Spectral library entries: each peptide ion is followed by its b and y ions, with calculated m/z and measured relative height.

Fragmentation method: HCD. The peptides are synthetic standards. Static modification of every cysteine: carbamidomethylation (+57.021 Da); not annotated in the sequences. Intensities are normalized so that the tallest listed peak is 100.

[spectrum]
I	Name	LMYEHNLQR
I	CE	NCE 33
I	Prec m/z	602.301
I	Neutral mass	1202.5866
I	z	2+
# mass, Height, Annotation
175.119, 19, y1
245.132, 40, b2
303.178, 10, y2
334.185, 40, y5 2+
398.707, 11, y6 2+
408.195, 8, b3
416.262, 12, y3
480.238, 75, y7 2+
530.305, 43, y4
537.238, 8, b4
545.759, 60, y8 2+
667.363, 77, y5
674.297, 5, b5
788.340, 5, b6
796.406, 54, y6
901.424, 3, b7
959.469, 100, y7
1029.482, 2, b8
1090.510, 14, y8

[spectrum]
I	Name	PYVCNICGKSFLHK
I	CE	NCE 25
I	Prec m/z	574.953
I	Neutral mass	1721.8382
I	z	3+
# mass, Height, Annotation
147.113, 14, y1
261.123, 36, b2
284.172, 5, y2
360.192, 9, b3
602.319, 9, y10 2+
631.356, 9, y5
634.265, 9, b5
682.334, 41, y11 2+
731.868, 100, y12 2+
747.349, 9, b6
788.874, 14, b13 2+
813.400, 55, y13 2+
816.473, 9, y7
976.503, 14, y8

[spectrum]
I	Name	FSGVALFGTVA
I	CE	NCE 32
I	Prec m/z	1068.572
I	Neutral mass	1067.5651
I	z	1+
# mass, Height, Annotation
189.123, 14, y2
235.108, 12, b2
292.129, 19, b3
391.198, 38, b4
462.235, 66, b5
494.261, 15, y5
575.319, 100, b6
722.387, 36, b7
779.409, 11, b8
880.456, 10, b9